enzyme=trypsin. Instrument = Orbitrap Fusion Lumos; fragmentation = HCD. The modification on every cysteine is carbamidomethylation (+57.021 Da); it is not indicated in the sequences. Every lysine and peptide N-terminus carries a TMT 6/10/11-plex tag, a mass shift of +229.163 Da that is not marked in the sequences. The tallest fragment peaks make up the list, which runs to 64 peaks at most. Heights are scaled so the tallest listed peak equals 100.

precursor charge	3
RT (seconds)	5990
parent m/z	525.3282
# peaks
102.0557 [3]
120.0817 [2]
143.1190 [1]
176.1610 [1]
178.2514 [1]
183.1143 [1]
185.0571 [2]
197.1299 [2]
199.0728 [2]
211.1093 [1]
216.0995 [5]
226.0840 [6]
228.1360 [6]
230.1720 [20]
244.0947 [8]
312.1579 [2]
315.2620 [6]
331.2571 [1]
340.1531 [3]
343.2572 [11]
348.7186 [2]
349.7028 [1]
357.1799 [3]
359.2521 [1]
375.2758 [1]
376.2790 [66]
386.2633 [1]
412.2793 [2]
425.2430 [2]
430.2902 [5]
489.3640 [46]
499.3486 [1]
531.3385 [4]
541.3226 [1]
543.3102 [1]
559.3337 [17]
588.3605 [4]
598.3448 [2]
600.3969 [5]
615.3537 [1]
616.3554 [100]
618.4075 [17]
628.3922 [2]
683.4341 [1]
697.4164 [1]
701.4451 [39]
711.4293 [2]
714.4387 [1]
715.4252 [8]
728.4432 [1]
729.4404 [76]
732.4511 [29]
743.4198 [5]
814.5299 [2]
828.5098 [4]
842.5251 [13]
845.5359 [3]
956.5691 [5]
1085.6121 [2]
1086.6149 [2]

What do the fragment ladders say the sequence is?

The 3+ precursor ion, m/z 525.3282, has neutral mass 1572.963 Da.

With water plus a proton (19.018) as the starting point, the y ladder from the C-terminus reads:
y1 376.2790: +357.2612 = K(+229.16)
y2 489.3640: +113.0850 = L/I
y3 618.4075: +129.0435 = E
y4 732.4511: +114.0436 = N
y5 845.5359: +113.0848 = L/I
MH+ minus the last y ion: 728.43 = a gap that this step does not resolve

We read the b series from the N-terminus, starting from a proton (1.007):
b1 343.2572: +342.2499 = L/I with the terminal +229.16
b2 430.2902: +87.0330 = S
b3 559.3337: +129.0435 = E
b4 616.3554: +57.0217 = G
b5 729.4404: +113.0850 = L/I
b6 842.5251: +113.0847 = L/I
b7 956.5691: +114.0440 = N
b8 1085.6121: +129.0430 = E
End of the b ladder to MH+ - H2O: 470.35 = a gap that could be K(+229.16) + L/I

The peptide assignment is ISEGIINELK, for which the calculated mass is 1572.949 Da. The masses do not tell L from I, so that choice is not read from the ladders.

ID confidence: confident, 99%
Fragment annotation:
ion	m/z
imm. E	102.0557
NE-CO internal	216.0995
NE-H2O internal	226.0840
IN internal	228.1360
intact tag	230.1720
NE internal	244.0947
a1	315.2620
b1	343.2572
INE internal	357.1799
y1-NH3	359.2521
y1	376.2790
b2-H2O	412.2793
b2	430.2902
y2	489.3640
a3	531.3385
b3-H2O	541.3226
b3	559.3337
a4	588.3605
b4-H2O	598.3448
y3-H2O	600.3969
b4	616.3554
y3	618.4075
a5	701.4451
b5-H2O	711.4293
y4-H2O	714.4387
y4-NH3	715.4252
b5	729.4404
y4	732.4511
a6	814.5299
y5-NH3	828.5098
b6	842.5251
y5	845.5359
b7	956.5691
b8	1085.6121
b8 M+1	1086.6149